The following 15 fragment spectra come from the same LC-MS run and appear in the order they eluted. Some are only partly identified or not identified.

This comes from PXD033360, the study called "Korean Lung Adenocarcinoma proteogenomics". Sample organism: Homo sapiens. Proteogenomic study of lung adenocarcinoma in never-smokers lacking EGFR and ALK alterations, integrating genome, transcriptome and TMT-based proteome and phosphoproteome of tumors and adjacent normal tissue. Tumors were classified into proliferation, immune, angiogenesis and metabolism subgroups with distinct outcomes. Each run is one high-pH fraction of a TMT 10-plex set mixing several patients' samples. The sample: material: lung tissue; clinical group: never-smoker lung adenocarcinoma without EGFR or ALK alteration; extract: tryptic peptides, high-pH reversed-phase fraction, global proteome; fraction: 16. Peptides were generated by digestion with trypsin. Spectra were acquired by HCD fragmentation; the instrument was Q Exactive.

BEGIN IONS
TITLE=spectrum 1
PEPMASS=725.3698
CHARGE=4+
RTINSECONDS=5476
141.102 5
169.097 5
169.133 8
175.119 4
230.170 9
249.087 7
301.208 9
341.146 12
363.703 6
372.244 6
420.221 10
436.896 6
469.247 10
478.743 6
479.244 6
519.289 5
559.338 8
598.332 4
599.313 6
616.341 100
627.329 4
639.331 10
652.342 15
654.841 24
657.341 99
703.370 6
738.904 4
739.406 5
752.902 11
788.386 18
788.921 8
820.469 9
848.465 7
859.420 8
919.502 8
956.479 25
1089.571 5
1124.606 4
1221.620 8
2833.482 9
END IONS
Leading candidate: [+229.1629]-AASM[+15.9949]DPPRATEPVATSNPAGDPVGSTR isolated at M+1 - 65% or [+229.1629]-AASMDPPRATEP[+15.9949]VATSNPAGDPVGSTR isolated at M+1 - 5% or [+229.1629]-AASMDP[+15.9949]PRATEPVATSNPAGDPVGSTR isolated at M+1 - 5% or [+229.1629]-AASMDPP[+15.9949]RATEPVATSNPAGDPVGSTR isolated at M+1 - 5%
Localization is not certain.
Peak identities for the leading candidate: y1 = 175.12; whole tag = 230.17; b1 = 301.21; int PAGD = 341.15; b2 = 372.24; y4 = 420.22; y10^2+ = 478.74; y10^2+ isotope = 479.24; y5 = 519.29; y6-H2O = 598.33; y6-NH3 = 599.31; y6 = 616.34; int PPRATE = 652.34; b5-CH4SO = 657.34; y8 = 788.39; y9 = 859.42; y10 = 956.48

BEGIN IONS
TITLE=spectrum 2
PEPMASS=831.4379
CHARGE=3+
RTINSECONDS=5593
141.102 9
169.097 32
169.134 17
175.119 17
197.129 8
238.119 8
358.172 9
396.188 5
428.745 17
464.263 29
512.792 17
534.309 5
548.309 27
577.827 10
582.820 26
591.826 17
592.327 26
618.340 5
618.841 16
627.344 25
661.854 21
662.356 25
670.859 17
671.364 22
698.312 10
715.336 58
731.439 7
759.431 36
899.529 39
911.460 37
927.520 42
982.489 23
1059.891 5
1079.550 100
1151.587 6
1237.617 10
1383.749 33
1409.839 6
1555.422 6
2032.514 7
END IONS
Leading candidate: [+229.1629]-RSSGAAPAPASASAPAPVPGGEAER isolated at M+2 - 99%
Modifications: a TMT 6/10/11-plex tag on the N-terminus; Molecular formula: C102[13C]4H173N32[15N]O36; Backbone bonds with an ion: 13 of 24; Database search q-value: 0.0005
Peak identities: int AP-CO = 141.10; int AP = 169.10; int PV-CO = 169.13; y1 = 175.12; int PV = 197.13; y7^2+ = 358.17; b7^2+ = 428.75; b8^2+ = 464.26; b9^2+ = 512.79; b10^2+ = 548.31; b11-H2O^2+ = 582.82; b11^2+ = 591.83; b11^2+ isotope = 592.33; b12-H2O^2+ = 618.34; b12-H2O^2+ isotope = 618.84; b12^2+ = 627.34; b13-H2O^2+ = 661.85; b13-H2O^2+ isotope = 662.36; b13^2+ = 670.86; b5-NH3 = 671.36; y7-NH3 = 698.31; y7 = 715.34; a6 = 731.44; b6 = 759.43; a8 = 899.53; y9 = 911.46; b8 = 927.52; y10 = 982.49; y11 = 1079.55; y13 = 1237.62

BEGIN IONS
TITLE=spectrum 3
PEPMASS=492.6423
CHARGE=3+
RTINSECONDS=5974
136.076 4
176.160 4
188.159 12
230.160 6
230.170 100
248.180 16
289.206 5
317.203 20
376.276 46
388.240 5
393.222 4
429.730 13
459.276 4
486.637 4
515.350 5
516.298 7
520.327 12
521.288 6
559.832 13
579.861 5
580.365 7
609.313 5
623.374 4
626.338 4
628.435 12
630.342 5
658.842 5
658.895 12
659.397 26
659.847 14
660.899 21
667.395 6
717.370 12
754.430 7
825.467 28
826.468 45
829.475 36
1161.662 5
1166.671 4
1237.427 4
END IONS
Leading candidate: [+229.1629]-SAAGNSILRK[+229.1629] isolated at M+1 - 99%
Modifications: a TMT 6/10/11-plex tag on the N-terminus and a TMT 6/10/11-plex tag on K10; Molecular formula: C58[13C]8H117N17[15N]2O18; Backbone bonds with an ion: 7 of 9; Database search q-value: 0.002
Peak identities: whole tag = 230.17; a1 = 289.21; b1 = 317.20; y1 = 376.28; b2 = 388.24; b3 = 459.28; prec-NH3^3+ = 486.64; y2-NH3 = 515.35; b4 = 516.30; y9^2+ = 579.86; y9^2+ isotope = 580.37; y3-NH3 = 628.44; b5 = 630.34; b6 = 717.37

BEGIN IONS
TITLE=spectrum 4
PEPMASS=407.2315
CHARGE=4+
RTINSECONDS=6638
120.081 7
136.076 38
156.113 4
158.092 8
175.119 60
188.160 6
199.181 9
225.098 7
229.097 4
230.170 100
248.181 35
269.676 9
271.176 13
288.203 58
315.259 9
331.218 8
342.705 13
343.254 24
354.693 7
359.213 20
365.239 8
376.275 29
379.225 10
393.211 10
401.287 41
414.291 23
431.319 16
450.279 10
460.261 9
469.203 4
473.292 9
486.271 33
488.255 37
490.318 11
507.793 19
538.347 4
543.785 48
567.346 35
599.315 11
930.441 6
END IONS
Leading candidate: [+229.1629]-EEIRVDDHIIR isolated at M+2 - 99%
Modifications: a TMT 6/10/11-plex tag on the N-terminus; Molecular formula: C67[13C]4H119N20[15N]O22; Backbone bonds with an ion: 8 of 10; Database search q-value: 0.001
Peak identities: y1-NH3 = 158.09; y1 = 175.12; whole tag = 230.17; y4^2+ = 269.68; y2-NH3 = 271.18; y2 = 288.20; a1 = 331.22; b1 = 359.21; b4^2+ = 379.23; y3 = 401.29; a2 = 460.26; b6^2+ = 486.27; b2 = 488.26; y4 = 538.35; b7^2+ = 543.79

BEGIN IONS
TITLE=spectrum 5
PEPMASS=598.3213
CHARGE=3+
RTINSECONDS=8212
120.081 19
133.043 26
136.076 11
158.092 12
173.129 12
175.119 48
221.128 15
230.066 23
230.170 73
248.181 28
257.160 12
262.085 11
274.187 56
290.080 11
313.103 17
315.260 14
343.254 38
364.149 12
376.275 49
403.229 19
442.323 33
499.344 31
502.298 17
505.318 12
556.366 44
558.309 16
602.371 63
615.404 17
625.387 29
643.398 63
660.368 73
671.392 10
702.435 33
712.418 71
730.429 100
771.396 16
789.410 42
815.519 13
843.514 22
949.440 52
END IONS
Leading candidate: [+229.1629]-LVGGSSIC[+57.0215]EGTVEVR isolated at M+1 - 99%
Modifications: a TMT 6/10/11-plex tag on the N-terminus and carbamidomethylation on C8; Molecular formula: C72[13C]4H131N20[15N]O26S; Backbone bonds with an ion: 13 of 14; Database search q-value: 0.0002
Peak identities: C(cam) immonium = 133.04; y1-NH3 = 158.09; y1 = 175.12; whole tag = 230.17; y2-NH3 = 257.16; int C[+57.0215]E-CO = 262.09; y2 = 274.19; int C[+57.0215]E = 290.08; a1 = 315.26; b1 = 343.25; y3 = 403.23; b2 = 442.32; b3 = 499.34; y4 = 502.30; b4 = 556.37; a5 = 615.40; b5-H2O = 625.39; b5 = 643.40; y6 = 660.37; a6 = 702.44; b6-H2O = 712.42; b6 = 730.43; y7-H2O = 771.40; y7 = 789.41; a7 = 815.52; b7 = 843.51; y8 = 949.44

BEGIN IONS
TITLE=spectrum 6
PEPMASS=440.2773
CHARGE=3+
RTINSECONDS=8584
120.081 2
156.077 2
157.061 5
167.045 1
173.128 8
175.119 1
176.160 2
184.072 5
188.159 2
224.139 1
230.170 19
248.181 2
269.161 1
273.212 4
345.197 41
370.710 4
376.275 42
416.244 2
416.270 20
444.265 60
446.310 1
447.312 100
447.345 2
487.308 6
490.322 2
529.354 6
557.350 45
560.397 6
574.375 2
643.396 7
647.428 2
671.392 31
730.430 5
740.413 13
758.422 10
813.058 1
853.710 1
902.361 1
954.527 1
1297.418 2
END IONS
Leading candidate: [+229.1629]-DVLNSLAK[+229.1629] isolated at M+1 - 99%
Modifications: a TMT 6/10/11-plex tag on the N-terminus and a TMT 6/10/11-plex tag on K8; Molecular formula: C53[13C]8H106N12[15N]2O17; Backbone bonds with an ion: 7 of 7; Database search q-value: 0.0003
Peak identities: whole tag = 230.17; b1 = 345.20; y1 = 376.28; a2 = 416.27; b2 = 444.27; y2 = 447.31; a3 = 529.35; b3 = 557.35; y3 = 560.40; a4 = 643.40; y4 = 647.43; b4 = 671.39; a5 = 730.43; b5-H2O = 740.41; b5 = 758.42

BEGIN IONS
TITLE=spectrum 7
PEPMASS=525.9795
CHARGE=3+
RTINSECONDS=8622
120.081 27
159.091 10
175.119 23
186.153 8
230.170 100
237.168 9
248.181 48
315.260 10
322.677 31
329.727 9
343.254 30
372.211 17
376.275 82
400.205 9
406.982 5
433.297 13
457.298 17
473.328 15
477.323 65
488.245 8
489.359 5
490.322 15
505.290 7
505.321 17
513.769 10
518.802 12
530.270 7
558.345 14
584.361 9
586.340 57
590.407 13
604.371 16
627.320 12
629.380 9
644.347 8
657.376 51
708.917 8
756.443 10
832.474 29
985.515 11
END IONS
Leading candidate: [+229.1629]-INEAVNDLTK[+229.1629] isolated at M+1 - 99%
Modifications: a TMT 6/10/11-plex tag on the N-terminus and a TMT 6/10/11-plex tag on K10; Molecular formula: C63[13C]8H121N15[15N]2O22; Backbone bonds with an ion: 8 of 9; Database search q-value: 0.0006
Peak identities: whole tag = 230.17; a1 = 315.26; b1 = 343.25; y1 = 376.28; b2 = 457.30; y2 = 477.32; a3 = 558.35; b3 = 586.34; y3 = 590.41; a4 = 629.38; b4 = 657.38; b5 = 756.44; b7 = 985.52

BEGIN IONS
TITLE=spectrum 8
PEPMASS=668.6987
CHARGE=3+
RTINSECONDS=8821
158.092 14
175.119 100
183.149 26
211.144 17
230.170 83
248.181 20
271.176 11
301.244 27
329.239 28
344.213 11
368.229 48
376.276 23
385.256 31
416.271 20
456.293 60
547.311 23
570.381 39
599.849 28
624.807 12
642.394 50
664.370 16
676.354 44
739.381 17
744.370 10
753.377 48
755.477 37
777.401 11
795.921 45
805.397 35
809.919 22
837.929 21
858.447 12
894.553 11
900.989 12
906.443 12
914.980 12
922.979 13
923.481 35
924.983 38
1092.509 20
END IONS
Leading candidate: [+229.1629]-VSMEETADRLGSIPLR isolated at M+1 - 99%
Modifications: a TMT 6/10/11-plex tag on the N-terminus; Molecular formula: C82[13C]4H148N23[15N]O28S; Backbone bonds with an ion: 13 of 15; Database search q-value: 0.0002
Peak identities: y1-NH3 = 158.09; y1 = 175.12; int IP-CO = 183.15; int IP = 211.14; whole tag = 230.17; y2-NH3 = 271.18; a1 = 301.24; b1 = 329.24; y3-NH3 = 368.23; y3 = 385.26; b2 = 416.27; y8^2+ = 456.29; b3 = 547.31; y11^2+ = 599.85; b9^2+ = 624.81; y6 = 642.39; y12^2+ = 664.37; b4 = 676.35; b12-H2O^2+ = 744.37; b12^2+ = 753.38; y7 = 755.48; a5 = 777.40; b5 = 805.40; b13^2+ = 809.92; y15^2+ = 837.93; b14^2+ = 858.45; y8-NH3 = 894.55; b6 = 906.44; b15^2+ = 914.98; b8 = 1092.51

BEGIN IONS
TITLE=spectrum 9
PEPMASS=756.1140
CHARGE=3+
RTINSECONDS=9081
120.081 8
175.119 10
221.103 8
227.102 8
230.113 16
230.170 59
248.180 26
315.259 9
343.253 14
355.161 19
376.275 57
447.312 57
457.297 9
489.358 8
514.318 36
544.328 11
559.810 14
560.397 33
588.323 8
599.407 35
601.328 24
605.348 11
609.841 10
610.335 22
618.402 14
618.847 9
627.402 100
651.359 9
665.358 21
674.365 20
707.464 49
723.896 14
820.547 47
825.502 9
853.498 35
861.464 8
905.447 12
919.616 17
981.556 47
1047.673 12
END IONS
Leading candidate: [+229.1629]-INGIPQ[+0.9840]QHTQVLFIAK[+229.1629] - 95%
Modifications: a TMT 6/10/11-plex tag on the N-terminus, deamidation on Q6 and a TMT 6/10/11-plex tag on K16; Molecular formula: C99[13C]8H174N24[15N]2O27; Backbone bonds with an ion: 14 of 15; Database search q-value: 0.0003
Peak identities: F immonium = 120.08; int PQ[+0.9840] = 227.10; int TQ = 230.11; whole tag = 230.17; a1 = 315.26; b1 = 343.25; int PQ[+0.9840]Q = 355.16; y1 = 376.28; y2 = 447.31; b2 = 457.30; b3 = 514.32; b8^2+ = 559.81; y3 = 560.40; a4 = 599.41; b9-H2O^2+ = 601.33; b9^2+ = 610.34; b4 = 627.40; b10-H2O^2+ = 665.36; b10^2+ = 674.37; y4 = 707.46; b11^2+ = 723.90; y5 = 820.55; a6 = 825.50; b6 = 853.50; y6 = 919.62; b7 = 981.56; y7 = 1047.67

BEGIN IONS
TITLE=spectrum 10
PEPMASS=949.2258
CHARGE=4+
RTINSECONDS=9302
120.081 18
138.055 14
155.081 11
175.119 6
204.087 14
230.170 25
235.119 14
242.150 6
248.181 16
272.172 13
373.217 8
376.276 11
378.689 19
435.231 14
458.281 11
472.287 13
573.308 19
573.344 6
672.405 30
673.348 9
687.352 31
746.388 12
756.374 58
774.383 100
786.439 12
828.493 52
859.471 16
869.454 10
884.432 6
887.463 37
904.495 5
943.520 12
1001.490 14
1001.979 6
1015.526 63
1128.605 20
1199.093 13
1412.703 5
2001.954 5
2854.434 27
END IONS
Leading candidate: [+229.1629]-LDDNSIQLFGP[+15.9949]GIQPHHC[+57.0215]DLTNMDGVVTVTPR isolated at M+2 - 65% or [+229.1629]-LDDNSIQLFGPGIQPHHC[+57.0215]DLTNM[+15.9949]DGVVTVTPR isolated at M+2 - 15%
Localization is not certain.
Peak identities for the leading candidate: F immonium = 120.08; y1 = 175.12; whole tag = 230.17; int PH = 235.12; int IQ = 242.15; y2 = 272.17; y3 = 373.22; b2 = 458.28; y4 = 472.29; b3 = 573.31; y6 = 672.41; b4 = 687.35; a5 = 746.39; b5-H2O = 756.37; b5 = 774.38; y8 = 828.49; a6 = 859.47; b6-H2O = 869.45; b6 = 887.46; y9 = 943.52; b7 = 1015.53; b8 = 1128.61

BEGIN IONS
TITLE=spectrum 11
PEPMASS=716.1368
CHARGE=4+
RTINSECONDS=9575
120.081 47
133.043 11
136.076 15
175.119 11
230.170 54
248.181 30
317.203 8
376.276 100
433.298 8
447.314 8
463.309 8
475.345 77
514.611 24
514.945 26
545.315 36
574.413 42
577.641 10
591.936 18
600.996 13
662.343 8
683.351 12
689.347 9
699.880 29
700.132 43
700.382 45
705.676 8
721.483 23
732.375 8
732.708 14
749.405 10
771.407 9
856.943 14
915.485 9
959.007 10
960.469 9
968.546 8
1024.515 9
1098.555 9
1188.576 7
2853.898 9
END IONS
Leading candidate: [+229.1629]-SLDFGIM[+15.9949]PDRLDTSVSC[+57.0215]FVVK[+229.1629] isolated at M+1 - 75% or [+229.1629]-SLDFGIMP[+15.9949]DRLDTSVSC[+57.0215]FVVK[+229.1629] isolated at M+1 - 10%
Localization is not certain.
Peak identities for the leading candidate: F immonium = 120.08; C(cam) immonium = 133.04; whole tag = 230.17; b1 = 317.20; y1 = 376.28; y2 = 475.35; b3 = 545.32; y3 = 574.41; prec-CH4SO^4+ = 699.88; prec-CH4SO^4+ isotope = 700.13; prec-CH4SO^4+ 2nd isotope = 700.38; y4 = 721.48; b5 = 749.41; y6 = 968.55

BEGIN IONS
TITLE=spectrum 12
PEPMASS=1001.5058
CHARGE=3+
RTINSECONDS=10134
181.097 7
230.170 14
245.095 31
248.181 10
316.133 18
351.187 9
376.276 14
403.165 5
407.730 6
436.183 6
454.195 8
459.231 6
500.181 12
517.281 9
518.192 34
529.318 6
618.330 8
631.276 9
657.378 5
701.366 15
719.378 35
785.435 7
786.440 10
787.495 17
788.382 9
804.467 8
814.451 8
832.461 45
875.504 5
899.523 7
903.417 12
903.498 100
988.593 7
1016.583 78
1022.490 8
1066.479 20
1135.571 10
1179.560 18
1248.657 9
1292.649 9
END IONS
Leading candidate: [+229.1629]-GTETTLALPM[+15.9949]ASDLLLYDVTENSM[+15.9949]R - 30% or [+229.1629]-GTETTLALP[+15.9949]MASDLLLYDVTENSM[+15.9949]R - 5%
Localization is not certain.
Peak identities for the leading candidate: whole tag = 230.17; int PM[+15.9949] = 245.10; int PM[+15.9949]A = 316.13; int PM[+15.9949]AS = 403.17; y4-CH4SO = 459.23; b3 = 517.28; int PM[+15.9949]ASD = 518.19; b4 = 618.33; int PM[+15.9949]ASDL = 631.28; b5-H2O = 701.37; b5 = 719.38; a6 = 804.47; b6-H2O = 814.45; b6 = 832.46; a7 = 875.50; y8-CH4SO = 903.42; b7 = 903.50; a8 = 988.59; b8 = 1016.58; y9-CH4SO = 1066.48; y10-CH4SO = 1179.56; y11-CH4SO = 1292.65

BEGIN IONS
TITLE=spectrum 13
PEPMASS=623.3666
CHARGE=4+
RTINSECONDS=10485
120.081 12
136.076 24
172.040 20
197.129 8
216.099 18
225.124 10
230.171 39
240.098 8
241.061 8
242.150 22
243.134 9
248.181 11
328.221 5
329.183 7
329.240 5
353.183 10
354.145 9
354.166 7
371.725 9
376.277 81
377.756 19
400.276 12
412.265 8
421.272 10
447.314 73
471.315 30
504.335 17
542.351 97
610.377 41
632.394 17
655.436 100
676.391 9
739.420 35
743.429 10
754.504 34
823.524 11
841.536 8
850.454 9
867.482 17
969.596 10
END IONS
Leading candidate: [+229.1629]-VAAALVSQIQLEAVQEYAK[+229.1629] isolated at M+1 - 99%
Modifications: a TMT 6/10/11-plex tag on the N-terminus and a TMT 6/10/11-plex tag on K19; Molecular formula: C107[13C]8H191N25[15N]2O33; Backbone bonds with an ion: 13 of 18; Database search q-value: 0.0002
Peak identities: Y immonium = 136.08; int SQ = 216.10; int LE-H2O = 225.12; whole tag = 230.17; int QI = 242.15; int LE = 243.13; int SQI = 329.18; b1 = 329.24; y1 = 376.28; b2 = 400.28; y2 = 447.31; b3 = 471.32; b4 = 542.35; y3 = 610.38; b5 = 655.44; y4 = 739.42; b6 = 754.50; b7-H2O = 823.52; b7 = 841.54; y5-NH3 = 850.45; y5 = 867.48; b8 = 969.60

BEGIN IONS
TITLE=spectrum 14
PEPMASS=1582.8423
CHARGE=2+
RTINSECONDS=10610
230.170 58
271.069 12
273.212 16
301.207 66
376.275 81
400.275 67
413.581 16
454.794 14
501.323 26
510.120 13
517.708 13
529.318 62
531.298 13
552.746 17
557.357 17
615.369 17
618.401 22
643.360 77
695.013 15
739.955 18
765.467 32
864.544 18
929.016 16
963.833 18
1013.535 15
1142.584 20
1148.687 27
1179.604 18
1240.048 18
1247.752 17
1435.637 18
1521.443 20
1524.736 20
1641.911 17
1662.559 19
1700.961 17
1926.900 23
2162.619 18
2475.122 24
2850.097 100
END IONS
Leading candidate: [+229.1629]-AVENPTATEIQDVC[+57.0215]SAVGLNVFLEK[+229.1629] isolated at M+2 - 98%
Modifications: a TMT 6/10/11-plex tag on the N-terminus, carbamidomethylation on C14 and a TMT 6/10/11-plex tag on K25; Molecular formula: C133[13C]8H230N32[15N]2O45S; Backbone bonds with an ion: 12 of 24; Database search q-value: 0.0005
Peak identities: whole tag = 230.17; a1 = 273.21; b1 = 301.21; y1 = 376.28; b2 = 400.28; a3 = 501.32; b3 = 529.32; a4 = 615.37; y3 = 618.40; b4 = 643.36; y4 = 765.47; y5 = 864.54; b8 = 1013.54; b9 = 1142.58; y8 = 1148.69; y9 = 1247.75

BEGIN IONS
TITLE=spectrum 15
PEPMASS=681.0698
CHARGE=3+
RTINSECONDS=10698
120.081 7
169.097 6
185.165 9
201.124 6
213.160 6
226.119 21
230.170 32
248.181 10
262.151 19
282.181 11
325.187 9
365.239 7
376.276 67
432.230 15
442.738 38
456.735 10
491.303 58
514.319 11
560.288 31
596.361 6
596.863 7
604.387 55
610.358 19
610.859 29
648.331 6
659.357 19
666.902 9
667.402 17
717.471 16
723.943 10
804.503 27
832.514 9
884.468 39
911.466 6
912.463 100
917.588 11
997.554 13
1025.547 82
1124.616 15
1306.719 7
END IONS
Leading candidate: [+229.1629]-SDQVN[-17.0265]GVLVLSLLDK[+229.1629] - 70%
Peak identities: int VL-CO = 185.17; int LS = 201.12; int VL = 213.16; whole tag = 230.17; y1 = 376.28; b2 = 432.23; y2 = 491.30; b3 = 560.29; y3 = 604.39; b4 = 659.36; y4 = 717.47; y5 = 804.50; a7 = 884.47; b7 = 912.46; y6 = 917.59; a8 = 997.55; b8 = 1025.55; b9 = 1124.62; b11-H2O = 1306.72